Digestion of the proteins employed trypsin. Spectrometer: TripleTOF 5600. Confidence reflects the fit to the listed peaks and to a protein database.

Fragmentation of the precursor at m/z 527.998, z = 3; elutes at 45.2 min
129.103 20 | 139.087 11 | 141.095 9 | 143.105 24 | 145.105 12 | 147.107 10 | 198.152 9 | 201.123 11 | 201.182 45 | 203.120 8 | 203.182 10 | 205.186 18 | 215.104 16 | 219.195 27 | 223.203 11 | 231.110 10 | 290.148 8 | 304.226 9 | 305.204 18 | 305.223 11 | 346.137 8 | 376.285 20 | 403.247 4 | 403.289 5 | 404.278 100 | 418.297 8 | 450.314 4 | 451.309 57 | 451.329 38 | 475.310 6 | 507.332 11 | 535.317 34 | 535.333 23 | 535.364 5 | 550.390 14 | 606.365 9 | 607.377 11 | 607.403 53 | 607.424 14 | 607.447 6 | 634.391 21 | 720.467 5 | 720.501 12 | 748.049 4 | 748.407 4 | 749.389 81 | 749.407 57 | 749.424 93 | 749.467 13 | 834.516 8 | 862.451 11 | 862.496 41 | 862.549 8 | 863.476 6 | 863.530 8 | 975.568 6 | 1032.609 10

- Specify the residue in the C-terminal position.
  K (lysine).

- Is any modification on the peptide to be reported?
  Yes, record an iTRAQ 8-plex tag on the N-terminus and an iTRAQ 8-plex tag on K9.

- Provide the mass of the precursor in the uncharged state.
  1580.972 Da; that is (m/z − 1.00728) times 3.

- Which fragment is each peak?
  203.120 [MV-28 internal], 215.104 [VD internal], 231.110 [MV internal], 346.137 [MVD internal], 376.285 [a1], 404.278 [b1], 451.309 [y1], 507.332 [a2], 535.317 [b2], 550.390 [y2], 607.403 [y3], 634.391 [b3], 720.501 [y4], 749.424 [b4], 862.496 [b5], 975.568 [b6], 1032.609 [b7]

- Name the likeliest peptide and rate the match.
  1. [iTRAQ8plex]-VMVDLIGVK[iTRAQ8plex] (0.99)

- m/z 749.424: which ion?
  The peak at m/z 749.424 is b4: the first 4 residues (VMVD), charge 1+.

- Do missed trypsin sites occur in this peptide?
  None present.

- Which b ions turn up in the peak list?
  b1, b2, b3, b4, b5, b6 and b7.

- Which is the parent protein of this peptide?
  3-hexulose-6-phosphate synthase (TEU_06790, A0A097QU95), residues 107 to 115.